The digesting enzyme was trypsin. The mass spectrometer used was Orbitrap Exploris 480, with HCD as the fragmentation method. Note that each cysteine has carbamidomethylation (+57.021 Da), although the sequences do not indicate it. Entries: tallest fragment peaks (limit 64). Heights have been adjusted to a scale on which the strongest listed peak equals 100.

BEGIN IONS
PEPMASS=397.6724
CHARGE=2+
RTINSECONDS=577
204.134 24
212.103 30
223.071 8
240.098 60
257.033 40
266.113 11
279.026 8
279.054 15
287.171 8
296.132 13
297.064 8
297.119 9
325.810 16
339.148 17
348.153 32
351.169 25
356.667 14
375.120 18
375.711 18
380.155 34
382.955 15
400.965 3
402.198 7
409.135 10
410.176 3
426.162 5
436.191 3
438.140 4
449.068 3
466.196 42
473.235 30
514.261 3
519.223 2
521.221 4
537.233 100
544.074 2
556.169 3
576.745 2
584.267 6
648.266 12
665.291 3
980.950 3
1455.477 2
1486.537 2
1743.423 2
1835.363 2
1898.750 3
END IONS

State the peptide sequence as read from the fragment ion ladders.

In neutral form, the 2+ precursor at m/z 397.6724 has a mass of 793.330 Da.

y ions, from the C-terminus, starting at water plus a proton (19.018):
y2 204.134: +185.116 = perhaps G + K (order unknown)
y3 351.169: +147.035 = M(+15.99)
y4 466.196: +115.027 = D
y5 537.233: +71.037 = A
y6 665.291: +128.058 = Q
MH+ - last y ion: 129.05 = E

From these steps alone: EQADM(ox)[185.116 Da].

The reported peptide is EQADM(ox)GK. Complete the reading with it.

185.116 = GK (calculated 185.116)
Calculated mass 793.328 Da; observed 793.330 Da.

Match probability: 99%
Marked peaks: y5 at 537.233; b2-H2O at 240.098; y4 at 466.196; y5-CH4SO at 473.235; y3 at 351.169; y2 at 204.134; y6-NH3 at 648.266; y3-CH4SO at 287.171; y4-CH4SO at 402.198; b4-H2O at 426.162; y6 at 665.291; y5-H2O at 519.223